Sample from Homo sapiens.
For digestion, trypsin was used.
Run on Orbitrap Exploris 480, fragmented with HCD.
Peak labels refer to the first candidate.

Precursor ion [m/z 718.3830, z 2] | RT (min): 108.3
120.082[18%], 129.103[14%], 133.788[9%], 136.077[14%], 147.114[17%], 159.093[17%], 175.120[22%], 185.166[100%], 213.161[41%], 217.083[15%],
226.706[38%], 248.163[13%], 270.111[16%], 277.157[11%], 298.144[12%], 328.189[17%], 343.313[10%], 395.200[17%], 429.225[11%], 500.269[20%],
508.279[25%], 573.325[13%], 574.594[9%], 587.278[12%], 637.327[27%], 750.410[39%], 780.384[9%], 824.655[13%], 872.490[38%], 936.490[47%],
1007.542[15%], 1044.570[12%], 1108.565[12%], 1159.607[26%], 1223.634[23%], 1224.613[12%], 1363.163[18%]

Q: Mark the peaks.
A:
m/z 147.114: y1
m/z 248.163: y2
m/z 395.200: y3
m/z 508.279: y4
m/z 637.327: y5
m/z 750.410: y6
m/z 936.490: y7
m/z 1007.542: y8
m/z 1108.565: y9
m/z 213.161: b2
m/z 328.189: b3
m/z 500.269: b5
m/z 129.103: y1-H2O
m/z 573.325: y5-CH4SO
m/z 872.490: y7-CH4SO
m/z 1159.607: y10-CH4SO
m/z 185.166: a2
m/z 217.083: int DT
m/z 159.093: immonium W

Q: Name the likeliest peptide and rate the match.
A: LVDTAWLEIM(+15.99)TK
Probability correct: 90%

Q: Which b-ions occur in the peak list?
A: b2, b3 and b5.

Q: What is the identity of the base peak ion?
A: It is a2 at m/z 185.166: the first 2 residues (LV), charge 1+, minus CO.

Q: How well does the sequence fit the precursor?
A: Theory gives m/z 718.3787; the error is then +6.0 ppm.